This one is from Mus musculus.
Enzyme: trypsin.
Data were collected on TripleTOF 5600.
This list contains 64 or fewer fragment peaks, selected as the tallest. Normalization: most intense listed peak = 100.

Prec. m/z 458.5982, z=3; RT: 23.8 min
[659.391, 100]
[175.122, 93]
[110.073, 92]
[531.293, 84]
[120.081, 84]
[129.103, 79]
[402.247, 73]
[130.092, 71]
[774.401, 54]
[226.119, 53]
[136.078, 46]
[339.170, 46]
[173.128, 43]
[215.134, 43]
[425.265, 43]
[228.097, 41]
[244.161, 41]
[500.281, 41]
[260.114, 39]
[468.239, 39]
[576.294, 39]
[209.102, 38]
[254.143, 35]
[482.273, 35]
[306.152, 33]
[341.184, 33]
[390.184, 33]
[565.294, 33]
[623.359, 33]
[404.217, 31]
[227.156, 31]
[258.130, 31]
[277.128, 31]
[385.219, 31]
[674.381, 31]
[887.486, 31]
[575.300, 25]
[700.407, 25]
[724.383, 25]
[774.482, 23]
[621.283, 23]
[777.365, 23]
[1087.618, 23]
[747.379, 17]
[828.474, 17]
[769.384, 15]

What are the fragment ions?
y3 +INR: 402.247
y4 +E: 531.293
y5 +K: 659.391
y6 +D: 774.401
y7 +L: 887.486
y9 +SI: 1087.618
y3-NH3: 385.219

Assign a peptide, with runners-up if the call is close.
KSASILDKEINR
Estimated probability: 99%

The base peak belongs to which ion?
The annotation at m/z 659.391 is y5, which stands for the last 5 residues (KEINR), charge 1+.

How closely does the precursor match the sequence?
The m/z should be 458.5964 in theory, so the error is +3.9 ppm.

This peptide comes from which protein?
Structural maintenance of chromosomes protein 6 (Smc6, Q924W5), residues 868 to 879.